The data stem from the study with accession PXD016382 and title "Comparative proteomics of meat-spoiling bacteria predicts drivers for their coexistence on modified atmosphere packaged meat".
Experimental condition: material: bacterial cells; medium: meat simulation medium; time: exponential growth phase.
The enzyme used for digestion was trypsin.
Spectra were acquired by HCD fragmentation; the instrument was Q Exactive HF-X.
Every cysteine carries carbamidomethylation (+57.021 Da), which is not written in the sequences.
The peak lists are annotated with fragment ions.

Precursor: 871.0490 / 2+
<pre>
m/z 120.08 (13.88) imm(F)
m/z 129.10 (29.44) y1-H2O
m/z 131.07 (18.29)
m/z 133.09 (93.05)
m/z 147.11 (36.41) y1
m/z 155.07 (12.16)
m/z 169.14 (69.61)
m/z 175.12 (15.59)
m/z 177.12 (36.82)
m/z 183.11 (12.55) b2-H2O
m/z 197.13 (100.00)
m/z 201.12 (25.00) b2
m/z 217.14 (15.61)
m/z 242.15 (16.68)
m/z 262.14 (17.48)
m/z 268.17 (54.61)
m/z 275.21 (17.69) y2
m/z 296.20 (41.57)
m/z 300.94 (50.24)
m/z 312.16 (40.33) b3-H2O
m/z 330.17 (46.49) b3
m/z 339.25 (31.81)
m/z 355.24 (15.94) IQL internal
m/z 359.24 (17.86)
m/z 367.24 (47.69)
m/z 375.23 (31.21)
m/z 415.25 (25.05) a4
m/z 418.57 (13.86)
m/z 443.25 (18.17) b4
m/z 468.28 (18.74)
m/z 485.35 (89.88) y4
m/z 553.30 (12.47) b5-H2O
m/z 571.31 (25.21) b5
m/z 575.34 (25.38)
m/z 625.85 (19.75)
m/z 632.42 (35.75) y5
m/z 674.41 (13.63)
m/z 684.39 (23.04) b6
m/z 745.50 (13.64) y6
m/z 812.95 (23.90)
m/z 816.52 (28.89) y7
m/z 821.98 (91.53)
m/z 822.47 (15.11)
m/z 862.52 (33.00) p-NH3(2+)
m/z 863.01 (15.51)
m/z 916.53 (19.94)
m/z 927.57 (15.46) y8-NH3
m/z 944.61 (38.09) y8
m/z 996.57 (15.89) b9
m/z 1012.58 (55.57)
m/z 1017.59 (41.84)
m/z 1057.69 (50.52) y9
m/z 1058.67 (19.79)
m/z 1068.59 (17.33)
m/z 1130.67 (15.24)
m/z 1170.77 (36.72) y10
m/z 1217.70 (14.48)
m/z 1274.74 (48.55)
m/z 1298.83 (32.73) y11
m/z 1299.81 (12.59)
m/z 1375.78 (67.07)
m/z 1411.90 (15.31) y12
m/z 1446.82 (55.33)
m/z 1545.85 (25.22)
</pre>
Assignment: LSEIQLLQALFPIKK (0.99)
Modifications: none | Formula: C83H141N19O21 | Calculated mass: 1740.0549 Da | Share of listed intensity explained: 36% | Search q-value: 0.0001 | Precursor neutral mass: 1740.083 Da
Another precursor seems to contribute: VPVATGSLTELVTVLDK (2+), giving b2 197.13, y2 262.14, b3 296.20, b4 367.24, b5 468.28, y5 575.34, y6 674.41, b11 1068.59, y10 1130.67, y13 1375.78, y14 1446.82